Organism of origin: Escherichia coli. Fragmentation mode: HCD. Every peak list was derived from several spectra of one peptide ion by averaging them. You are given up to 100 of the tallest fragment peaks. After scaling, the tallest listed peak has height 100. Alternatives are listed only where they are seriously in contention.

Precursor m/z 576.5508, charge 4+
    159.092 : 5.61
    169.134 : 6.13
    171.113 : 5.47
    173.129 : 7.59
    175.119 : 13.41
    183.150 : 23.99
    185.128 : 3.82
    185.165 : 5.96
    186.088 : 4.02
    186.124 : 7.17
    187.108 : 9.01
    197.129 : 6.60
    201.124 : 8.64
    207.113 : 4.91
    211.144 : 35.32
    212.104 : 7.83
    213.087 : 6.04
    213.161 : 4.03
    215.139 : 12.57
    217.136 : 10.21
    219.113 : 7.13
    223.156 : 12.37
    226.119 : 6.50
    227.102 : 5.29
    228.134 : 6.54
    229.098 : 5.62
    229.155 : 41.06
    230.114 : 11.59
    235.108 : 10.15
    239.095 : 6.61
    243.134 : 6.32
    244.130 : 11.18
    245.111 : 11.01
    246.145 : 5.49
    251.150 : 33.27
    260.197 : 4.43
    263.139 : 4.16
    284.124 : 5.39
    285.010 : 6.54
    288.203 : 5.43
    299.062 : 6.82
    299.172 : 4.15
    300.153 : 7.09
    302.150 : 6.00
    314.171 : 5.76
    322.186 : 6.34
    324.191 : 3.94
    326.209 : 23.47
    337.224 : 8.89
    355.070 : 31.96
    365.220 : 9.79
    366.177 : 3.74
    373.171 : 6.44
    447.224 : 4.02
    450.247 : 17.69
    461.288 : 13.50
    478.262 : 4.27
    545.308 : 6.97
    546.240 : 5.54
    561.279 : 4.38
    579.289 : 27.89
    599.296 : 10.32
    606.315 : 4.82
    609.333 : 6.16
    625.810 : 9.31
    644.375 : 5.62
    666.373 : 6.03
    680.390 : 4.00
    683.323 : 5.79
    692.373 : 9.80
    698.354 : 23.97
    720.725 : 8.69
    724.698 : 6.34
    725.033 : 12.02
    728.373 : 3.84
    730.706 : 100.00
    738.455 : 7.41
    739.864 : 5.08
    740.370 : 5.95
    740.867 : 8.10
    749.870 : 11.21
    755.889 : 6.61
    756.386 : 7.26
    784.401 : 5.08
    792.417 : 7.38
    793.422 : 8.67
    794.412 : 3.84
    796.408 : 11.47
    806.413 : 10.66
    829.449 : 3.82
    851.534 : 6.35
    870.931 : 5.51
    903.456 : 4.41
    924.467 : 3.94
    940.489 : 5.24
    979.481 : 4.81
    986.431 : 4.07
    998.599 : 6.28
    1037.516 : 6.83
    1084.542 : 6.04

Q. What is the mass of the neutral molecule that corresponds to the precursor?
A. Using (m/z − 1.00728) × 4, the mass is 2302.174 Da.

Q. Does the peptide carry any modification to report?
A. Negative.

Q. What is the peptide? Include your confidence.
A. LPMRVDLLDRDGETLEQFR (99%)

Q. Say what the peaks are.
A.
ion	m/z
y(1)	175.12
a(2)	183.15
b(2)	211.14
y(2)	322.19
y(3)	450.25
y(4)-18	561.28
y(4)	579.29
int. PMRVD	599.30
y(10)^2+	625.81
y(11)^2+	683.32
y(5)	692.37
y(17)^3+	698.35
y(18)^3+	730.71
y(12)^2+	739.86
y(12)^2+ iso1	740.37
y(12)^2+ iso2	740.87
b(13)^2+	755.89
b(13)^2+ iso1	756.39
y(6)	793.42
y(6) iso1	794.41
y(13)^2+	796.41
b(14)^2+	806.41
y(15)^2+	903.46
y(8)	979.48